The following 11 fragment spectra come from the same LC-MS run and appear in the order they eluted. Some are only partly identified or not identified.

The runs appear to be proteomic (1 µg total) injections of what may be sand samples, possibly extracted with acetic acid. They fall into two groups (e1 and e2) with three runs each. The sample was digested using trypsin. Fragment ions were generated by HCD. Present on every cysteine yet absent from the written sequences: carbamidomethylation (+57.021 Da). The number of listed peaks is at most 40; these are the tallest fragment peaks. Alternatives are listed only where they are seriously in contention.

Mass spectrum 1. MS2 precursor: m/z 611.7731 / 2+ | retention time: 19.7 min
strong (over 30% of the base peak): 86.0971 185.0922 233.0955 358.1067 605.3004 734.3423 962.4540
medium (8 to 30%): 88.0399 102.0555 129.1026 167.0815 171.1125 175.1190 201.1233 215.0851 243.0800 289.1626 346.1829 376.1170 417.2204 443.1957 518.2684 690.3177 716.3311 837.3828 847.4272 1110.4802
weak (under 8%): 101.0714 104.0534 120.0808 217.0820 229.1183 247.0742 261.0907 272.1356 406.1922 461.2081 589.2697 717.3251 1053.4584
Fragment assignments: {"y1 +R": 175.12, "y2 +N": 289.16, "y3 +Q": 417.22, "y4 +T": 518.27, "y5 +S": 605.30, "y6 +E": 734.34, "y7 +L": 847.43, "y8 +D": 962.45, "b2 +EM": 261.09, "b3 +D": 376.12, "y2-17": 272.14, "y6-18": 716.33, "b2-18": 243.08, "b3-18": 358.11, "a1": 102.06, "a2": 233.10, "int DL-28": 201.12, "int ES": 217.08, "int DL": 229.12, "int MD": 247.07, "imm L/I": 86.10, "imm D": 88.04, "imm Q": 101.07, "imm M": 104.05}
Putative peptide: EMDLESTQNR
Conf.: 99%
Matched intensity: 74%
Looks chimeric with: IGSEFTQDNGR, 2+, precursor 612.29. Ions: b2 171.11, y3 346.18, y4 461.21, y5 589.27, y6 690.32, y7 837.38, y9 1053.46, y10 1110.48

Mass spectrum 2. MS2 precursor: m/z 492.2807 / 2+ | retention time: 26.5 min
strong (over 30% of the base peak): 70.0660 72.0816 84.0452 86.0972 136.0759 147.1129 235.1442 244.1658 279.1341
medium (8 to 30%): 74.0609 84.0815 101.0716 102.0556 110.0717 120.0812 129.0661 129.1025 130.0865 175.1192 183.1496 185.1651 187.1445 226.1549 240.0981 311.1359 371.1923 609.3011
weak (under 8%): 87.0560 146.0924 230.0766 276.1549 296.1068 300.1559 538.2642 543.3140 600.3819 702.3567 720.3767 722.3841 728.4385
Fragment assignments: {"y1 +K": 147.11, "y2 +P": 244.17, "y5 +DAI": 543.31, "y1-18": 129.10, "y1-17": 130.09, "y2-18": 226.15, "b2-17": 240.10, "b3-17": 311.14, "b5-18": 538.26, "b6-18": 609.30, "b7-18": 722.38, "a1": 101.07, "int ALD": 300.16, "int ALDA": 371.19, "imm P": 70.07, "imm Q-17": 84.05, "imm K-17": 84.08, "imm L/I": 86.10}
Putative peptide: QQALDAIPK
Conf.: 90%
Matched intensity: 55%

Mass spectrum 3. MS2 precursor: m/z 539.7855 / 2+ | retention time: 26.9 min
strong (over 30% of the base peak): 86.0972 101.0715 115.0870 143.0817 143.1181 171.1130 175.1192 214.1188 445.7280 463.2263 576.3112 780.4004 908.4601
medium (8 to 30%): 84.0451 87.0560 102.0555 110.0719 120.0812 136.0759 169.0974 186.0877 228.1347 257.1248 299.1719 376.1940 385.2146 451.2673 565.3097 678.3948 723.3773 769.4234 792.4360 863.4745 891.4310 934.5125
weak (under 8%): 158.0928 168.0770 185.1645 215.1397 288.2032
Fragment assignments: {"y1 +R": 175.12, "y3 +SN": 376.19, "y4 +S": 463.23, "y5 +L": 576.31, "y6 +F": 723.38, "y7 +G": 780.40, "y8 +Q": 908.46, "b2 +AV": 171.11, "b3 +Q": 299.17, "y1-17": 158.09, "y8-17": 891.43, "y8-18^2": 445.73, "a2": 143.12, "int QG": 186.09, "int VQ": 228.13, "imm Q-17": 84.05, "imm L/I": 86.10, "imm N": 87.06, "imm Q": 101.07, "imm F": 120.08}
Putative peptide: AVQGFLSSNR
Conf.: 99%
Matched intensity: 66%

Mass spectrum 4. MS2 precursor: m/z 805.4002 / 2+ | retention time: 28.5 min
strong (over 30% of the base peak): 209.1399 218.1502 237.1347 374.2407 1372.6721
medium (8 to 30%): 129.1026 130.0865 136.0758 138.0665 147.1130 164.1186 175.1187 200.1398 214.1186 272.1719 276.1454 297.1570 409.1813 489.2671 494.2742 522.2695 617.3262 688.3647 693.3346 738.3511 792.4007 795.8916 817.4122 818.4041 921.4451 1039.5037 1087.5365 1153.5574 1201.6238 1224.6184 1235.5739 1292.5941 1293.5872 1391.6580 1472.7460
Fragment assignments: {"y1 +K": 147.11, "y2 +A": 218.15, "y4 +GV": 374.24, "y5 +D": 489.27, "y7 +GA": 617.33, "y8 +A": 688.36, "y9 +E": 817.41, "y12 +GNV": 1087.54, "y15 +GDL": 1372.67, "b2 +HV": 237.13, "b4 +GD": 409.18, "b5 +L": 522.27, "b7 +GN": 693.33, "b8 +V": 792.40, "b9 +E": 921.45, "b13": 1235.57, "b14 +G": 1292.59, "b15 +V": 1391.66, "y1-18": 129.10, "y1-17": 130.09, "y2-18": 200.14, "b3-18": 276.15, "a2": 209.14, "a5": 494.27, "precursor-18^2": 795.89, "int NV": 214.12, "b14 isotope": 1293.59}
Putative peptide: HVGDLGNVEAGADGVAK at M+1
Conf.: 90%
Matched intensity: 82%

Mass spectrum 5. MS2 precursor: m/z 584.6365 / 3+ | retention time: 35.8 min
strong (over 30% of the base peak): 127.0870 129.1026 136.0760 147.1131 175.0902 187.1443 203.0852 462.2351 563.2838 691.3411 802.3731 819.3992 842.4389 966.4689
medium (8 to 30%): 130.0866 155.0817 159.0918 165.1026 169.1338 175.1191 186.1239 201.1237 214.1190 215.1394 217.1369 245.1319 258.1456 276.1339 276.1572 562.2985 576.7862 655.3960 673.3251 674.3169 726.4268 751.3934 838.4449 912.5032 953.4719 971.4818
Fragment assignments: {"y1 +K": 147.11, "y1-18": 129.10, "y1-17": 130.09, "y2-17": 201.12, "y8-17": 842.44, "b13-17^2": 674.32}
Putative peptide: NGVTHAVVDNDLEGIAK
Conf.: 60%
Other candidates: KELEEKM[+15.9949]VTLMQEK (5%)
More than one sequence is compatible with the scan.

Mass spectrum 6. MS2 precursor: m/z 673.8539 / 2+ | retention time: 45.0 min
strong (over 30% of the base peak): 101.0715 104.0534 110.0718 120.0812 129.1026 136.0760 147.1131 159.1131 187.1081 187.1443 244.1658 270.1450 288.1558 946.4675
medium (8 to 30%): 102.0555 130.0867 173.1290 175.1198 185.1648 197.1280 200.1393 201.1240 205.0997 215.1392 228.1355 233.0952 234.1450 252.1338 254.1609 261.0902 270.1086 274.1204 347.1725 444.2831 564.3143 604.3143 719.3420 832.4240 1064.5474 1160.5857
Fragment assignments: {"y1 +K": 147.11, "y2 +S": 234.15, "y4 +PL": 444.28, "y5 +C": 604.31, "y6 +D": 719.34, "y7 +L": 832.42, "y8 +N": 946.47, "b2 +SV": 187.11, "b3 +T": 288.16, "y1-18": 129.10, "y1-17": 130.09, "b3-18": 270.15, "a2": 159.11}
Putative peptide: SVTINLDCPLSK
Conf.: 99%
Matched intensity: 42%

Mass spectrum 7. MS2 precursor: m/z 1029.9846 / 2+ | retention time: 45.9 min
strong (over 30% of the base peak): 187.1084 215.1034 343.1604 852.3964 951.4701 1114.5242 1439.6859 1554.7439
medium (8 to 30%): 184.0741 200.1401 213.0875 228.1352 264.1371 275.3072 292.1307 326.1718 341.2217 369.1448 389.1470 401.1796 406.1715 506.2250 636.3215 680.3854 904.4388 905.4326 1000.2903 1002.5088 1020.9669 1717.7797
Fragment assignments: {"y6": 636.32, "y8 +TD": 852.40, "y9 +V": 951.47, "y10 +Y": 1114.52, "y13 +PDI": 1439.69, "b2 +DV": 215.10, "b3 +Q": 343.16, "b4 +Y": 506.23, "y2-18": 200.14, "a2": 187.11, "precursor-18^2": 1020.97, "int PD": 213.09, "int VQ": 228.14, "int QY-28": 264.14, "int QY": 292.13, "int PDI": 326.17, "int QYN": 406.17}
Putative peptide: DVQYNPDIYVTDSTTEAK
Conf.: 90%
Matched intensity: 68%

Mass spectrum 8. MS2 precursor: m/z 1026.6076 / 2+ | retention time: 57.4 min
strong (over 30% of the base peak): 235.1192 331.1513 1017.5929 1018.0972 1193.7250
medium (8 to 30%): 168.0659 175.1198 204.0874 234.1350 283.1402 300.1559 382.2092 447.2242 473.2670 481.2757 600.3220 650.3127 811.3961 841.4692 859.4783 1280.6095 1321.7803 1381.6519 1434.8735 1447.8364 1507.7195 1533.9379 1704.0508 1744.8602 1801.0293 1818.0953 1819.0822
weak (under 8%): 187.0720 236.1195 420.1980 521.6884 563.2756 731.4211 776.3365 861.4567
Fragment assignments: {"y1 +R": 175.12, "y11": 1193.73, "y12 +Q": 1321.78, "y13 +L": 1434.87, "y14 +V": 1533.94, "y16 +AV": 1704.05, "y17 +N": 1818.10, "b2 +HP": 235.12, "b4 +NA": 420.20, "b7 +VVL": 731.42, "b8 +Q": 859.48, "y17-17": 1801.03, "b3-18": 331.15, "b6-18": 600.32, "b8-18": 841.47, "precursor-18^2": 1017.59, "precursor-17^2": 1018.10, "int PNA": 283.14, "int PNAV": 382.21, "int PNAVV": 481.28}
Putative peptide: HPNAVVLQPPTVTISPLIR
Conf.: 90%
Matched intensity: 69%

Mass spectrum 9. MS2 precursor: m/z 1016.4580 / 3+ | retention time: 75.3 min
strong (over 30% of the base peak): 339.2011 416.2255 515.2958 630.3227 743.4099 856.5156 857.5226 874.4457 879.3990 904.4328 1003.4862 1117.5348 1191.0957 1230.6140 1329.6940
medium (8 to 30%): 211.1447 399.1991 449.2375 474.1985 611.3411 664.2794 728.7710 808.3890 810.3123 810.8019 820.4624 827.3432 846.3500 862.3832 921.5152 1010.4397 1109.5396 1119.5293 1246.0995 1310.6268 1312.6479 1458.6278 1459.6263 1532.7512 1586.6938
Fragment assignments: {"y4": 416.23, "y5 +V": 515.30, "y6 +D": 630.32, "y7 +L": 743.41, "y8 +M": 874.45, "y9 +E": 1003.49, "y10 +N": 1117.53, "y11 +L": 1230.61, "y12 +V": 1329.69, "b12^2": 728.77, "b13^2 +Y": 810.31, "y4-17": 399.20, "y12-17": 1312.65, "y19-17^2": 1119.53, "precursor-18^3": 1010.44}
Putative peptide: CTNCGEAPDHWQYVVLNEMLDVPGSR
Conf.: 90%
Matched intensity: 51%

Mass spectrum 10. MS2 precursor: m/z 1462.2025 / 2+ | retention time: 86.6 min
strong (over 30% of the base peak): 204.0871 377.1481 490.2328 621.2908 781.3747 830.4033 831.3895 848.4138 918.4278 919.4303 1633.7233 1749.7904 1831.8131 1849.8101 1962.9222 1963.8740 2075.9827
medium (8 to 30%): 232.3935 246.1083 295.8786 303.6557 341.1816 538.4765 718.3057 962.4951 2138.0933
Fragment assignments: {"y7": 781.37, "y8 +H": 918.43, "y15": 1633.72, "y17 +TD": 1849.81, "y19 +II": 2075.98, "b3 +SGT": 246.11, "b6 +IFD": 621.29, "b8 +NI": 848.41, "y17-18": 1831.81, "b4-18": 341.18, "b7-17": 718.31, "b8-18": 830.40, "b8-17": 831.39, "int FDN": 377.15, "int IFDN": 490.23, "y8 isotope": 919.43}
Putative peptide: SGTIFDNIIITDSVEEAEAHAAETFDK
Conf.: 90%
Matched intensity: 63%

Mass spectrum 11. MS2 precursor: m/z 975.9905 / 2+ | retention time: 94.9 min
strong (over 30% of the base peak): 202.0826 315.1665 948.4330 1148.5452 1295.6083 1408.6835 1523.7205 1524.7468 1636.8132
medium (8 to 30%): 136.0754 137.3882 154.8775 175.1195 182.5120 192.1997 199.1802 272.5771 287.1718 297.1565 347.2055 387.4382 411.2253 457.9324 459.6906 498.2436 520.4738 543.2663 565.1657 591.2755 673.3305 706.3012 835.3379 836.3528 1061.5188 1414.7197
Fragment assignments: {"y1 +R": 175.12, "y3 +AT": 347.21, "y5 +ED": 591.28, "y6 +D": 706.30, "y7 +E": 835.34, "y8 +L": 948.43, "y9 +L": 1061.52, "y10 +S": 1148.55, "y11 +F": 1295.61, "y12 +L": 1408.68, "y13 +D": 1523.72, "y14 +I": 1636.81, "b2 +NS": 202.08, "b3 +L": 315.17, "b3-18": 297.16, "b4-17": 411.23, "a3": 287.17}
Putative peptide: NSLIDLFSLLEDEDATR
Conf.: 99%
Matched intensity: 68%